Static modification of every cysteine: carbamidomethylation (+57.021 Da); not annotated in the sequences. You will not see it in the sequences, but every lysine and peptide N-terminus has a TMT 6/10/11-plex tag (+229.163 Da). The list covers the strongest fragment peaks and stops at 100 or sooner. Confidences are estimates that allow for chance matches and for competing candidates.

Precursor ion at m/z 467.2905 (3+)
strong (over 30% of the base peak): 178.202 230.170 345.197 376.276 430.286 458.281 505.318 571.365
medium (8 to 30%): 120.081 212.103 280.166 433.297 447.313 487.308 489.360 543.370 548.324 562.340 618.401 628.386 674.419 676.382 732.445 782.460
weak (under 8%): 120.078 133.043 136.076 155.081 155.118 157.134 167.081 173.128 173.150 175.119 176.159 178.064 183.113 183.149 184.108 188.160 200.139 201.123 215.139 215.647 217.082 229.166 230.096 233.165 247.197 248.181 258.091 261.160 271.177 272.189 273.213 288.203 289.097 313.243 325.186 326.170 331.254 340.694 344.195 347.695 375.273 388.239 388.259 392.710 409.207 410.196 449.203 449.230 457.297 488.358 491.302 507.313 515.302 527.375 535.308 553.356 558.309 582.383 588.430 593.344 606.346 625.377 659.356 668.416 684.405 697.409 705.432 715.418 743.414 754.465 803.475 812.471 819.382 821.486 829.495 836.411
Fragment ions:
m/z 376.276: y(1) +K
m/z 505.318: y(2) +E
m/z 618.401: y(3) +I
m/z 732.445: y(4) +N
m/z 829.495: y(5) +P
m/z 345.197: b(1) +D
m/z 458.281: b(2) +I
m/z 571.365: b(3) +I
m/z 668.416: b(4) +P
m/z 782.460: b(5) +N
m/z 487.308: y(2)-H2O
m/z 715.418: y(4)-NH3
m/z 812.471: y(5)-NH3
m/z 553.356: b(3)-H2O
m/z 430.286: a(2)
m/z 543.370: a(3)
m/z 754.465: a(5)
m/z 184.108: internal PN-CO
m/z 212.103: internal PN
m/z 325.186: internal IPN
m/z 230.170: tag ion
Plausible peptides:
- DIIPNIEK (prob. 99%)
Chemical formula: C58[13C]8H112N12[15N]2O18
Mass error: +0.6 ppm
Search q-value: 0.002
From protein: Small ribosomal subunit protein uS15m (Mrps15, Q9DC71)
Protein positions: 78-85
Organism: Mus musculus

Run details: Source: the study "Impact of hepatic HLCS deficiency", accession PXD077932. Source species: Mus musculus. Sample details: run type: fraction series; material: liver; genotype: Hlcs floxed; time: 24 h fasted; tmt mix: eGFP-injected control and iCre-injected Hlcs liver knockout; fraction: 5. Digestion: trypsin. Fragmentation was carried out by HCD, with Orbitrap Fusion Lumos as the instrument.